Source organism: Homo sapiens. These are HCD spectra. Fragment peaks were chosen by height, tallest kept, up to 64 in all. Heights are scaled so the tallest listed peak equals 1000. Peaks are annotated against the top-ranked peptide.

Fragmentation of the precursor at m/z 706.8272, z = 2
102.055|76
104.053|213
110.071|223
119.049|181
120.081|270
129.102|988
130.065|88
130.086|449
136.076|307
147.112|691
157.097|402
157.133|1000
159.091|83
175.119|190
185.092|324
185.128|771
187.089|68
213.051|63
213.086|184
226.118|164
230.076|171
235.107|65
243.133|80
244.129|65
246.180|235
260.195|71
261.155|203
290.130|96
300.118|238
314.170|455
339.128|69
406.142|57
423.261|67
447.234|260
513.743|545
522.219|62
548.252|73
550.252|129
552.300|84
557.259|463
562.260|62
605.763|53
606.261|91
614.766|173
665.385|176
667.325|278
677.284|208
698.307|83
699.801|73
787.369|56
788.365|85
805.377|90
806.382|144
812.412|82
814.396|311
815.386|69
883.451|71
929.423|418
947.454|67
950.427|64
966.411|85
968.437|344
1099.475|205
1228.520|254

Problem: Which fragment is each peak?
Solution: {"immonium E": 102.06, "immonium M": 104.05, "y1-H2O": 129.10, "y1-NH3": 130.09, "immonium Y": 136.08, "y1": 147.11, "a2": 157.13, "immonium W": 159.09, "b2": 185.13, "internal LE": 243.13, "y2-NH3": 244.13, "y2": 261.16, "b3": 314.17, "y3": 447.23, "internal YKDD": 522.22, "y8^2": 550.25, "y4": 562.26, "y9-H2O^2": 605.76, "y9-NH3^2": 606.26, "y9^2": 614.77, "y5": 677.28, "prec-NH3^2": 698.31, "y6-H2O": 787.37, "y6-NH3": 788.37, "y6": 805.38, "y7-H2O": 950.43, "b8": 966.41, "y7": 968.44, "y8": 1099.48, "y9": 1228.52}

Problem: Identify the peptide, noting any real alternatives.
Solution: ALEMYKDDWNK (very high, 99%)

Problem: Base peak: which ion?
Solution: The signal at m/z 157.133 corresponds to a2, namely the first 2 residues (AL), charge 1+, minus CO.